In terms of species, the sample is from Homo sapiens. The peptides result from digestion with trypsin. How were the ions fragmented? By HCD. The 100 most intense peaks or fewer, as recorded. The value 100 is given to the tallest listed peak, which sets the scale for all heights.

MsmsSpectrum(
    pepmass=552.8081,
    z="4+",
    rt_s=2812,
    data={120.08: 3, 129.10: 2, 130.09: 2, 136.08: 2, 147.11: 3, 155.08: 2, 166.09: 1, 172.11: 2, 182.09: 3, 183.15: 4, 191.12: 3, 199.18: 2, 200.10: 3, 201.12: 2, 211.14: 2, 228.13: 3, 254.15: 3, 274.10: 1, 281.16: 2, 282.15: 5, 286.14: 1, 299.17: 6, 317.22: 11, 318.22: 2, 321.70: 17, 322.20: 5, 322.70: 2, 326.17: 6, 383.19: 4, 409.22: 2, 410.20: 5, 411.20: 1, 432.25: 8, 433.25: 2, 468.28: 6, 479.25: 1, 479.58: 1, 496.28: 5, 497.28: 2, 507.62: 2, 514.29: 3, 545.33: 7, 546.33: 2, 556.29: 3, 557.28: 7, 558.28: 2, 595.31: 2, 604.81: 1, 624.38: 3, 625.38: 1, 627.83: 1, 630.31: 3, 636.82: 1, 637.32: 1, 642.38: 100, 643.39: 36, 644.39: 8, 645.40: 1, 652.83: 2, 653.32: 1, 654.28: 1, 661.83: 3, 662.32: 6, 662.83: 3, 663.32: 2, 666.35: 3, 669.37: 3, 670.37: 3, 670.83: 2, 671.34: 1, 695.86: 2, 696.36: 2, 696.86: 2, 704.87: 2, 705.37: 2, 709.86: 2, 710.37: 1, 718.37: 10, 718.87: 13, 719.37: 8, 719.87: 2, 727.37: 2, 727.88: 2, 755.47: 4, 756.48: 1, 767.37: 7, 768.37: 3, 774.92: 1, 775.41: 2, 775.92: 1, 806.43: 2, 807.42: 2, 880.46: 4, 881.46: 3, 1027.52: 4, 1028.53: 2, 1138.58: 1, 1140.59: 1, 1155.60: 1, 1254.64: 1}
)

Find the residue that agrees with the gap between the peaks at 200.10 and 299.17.
Gap 99.07: valine (V), residue mass 99.07.

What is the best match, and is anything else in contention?
QAVQFIHKDSADLLPLDGLK
Certainty: 99%
Also possible: none close

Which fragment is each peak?
imm F 120.08
y1-H2O 129.10
y1-NH3 130.09
y1 147.11
a2 172.11
b2-H2O 182.09
internal-LP-CO 183.15
b2 200.10
internal-LP 211.14
internal-VQ 228.13
internal-DSA 274.10
b3-H2O 281.16
b3-NH3 282.15
internal-LDG 286.14
b3 299.17
y3 317.22
y3 13C 318.22
y6^2 321.70
y6^2 13C 322.20
y6^2 13C2 322.70
internal-PLD 326.17
internal-PLDG 383.19
b11^3 409.22
b4-NH3 410.20
b4-NH3 13C 411.20
y4 432.25
y4 13C 433.25
internal-PLDGL 496.28
internal-PLDGL 13C 497.28
y5 545.33
y5 13C 546.33
b5-H2O 556.29
b5-NH3 557.28
b5-NH3 13C 558.28
b11-NH3^2 604.81
y6-H2O 624.38
y6-H2O 13C 625.38
y6 642.38
y6 13C 643.39
y6 13C2 644.39
y6 13C3 645.40
b12-H2O^2 661.83
b12-NH3^2 662.32
b12-NH3^2 13C 662.83
b12-NH3^2 13C2 663.32
b6-H2O 669.37
b12^2 670.83
b13-H2O^2 718.37
b13-NH3^2 718.87
b13-NH3^2 13C 719.37
b13-NH3^2 13C2 719.87
b13^2 727.37
b13^2 13C 727.88
y7 755.47
y7 13C 756.48
b14-H2O^2 774.92
b14-NH3^2 775.41
b14-NH3^2 13C 775.92
b7-H2O 806.43
b7-NH3 807.42

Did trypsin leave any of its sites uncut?
The count is 1, after K8.

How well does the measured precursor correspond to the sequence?
Taking 552.8060 as the calculated m/z, the error equals +3.7 ppm.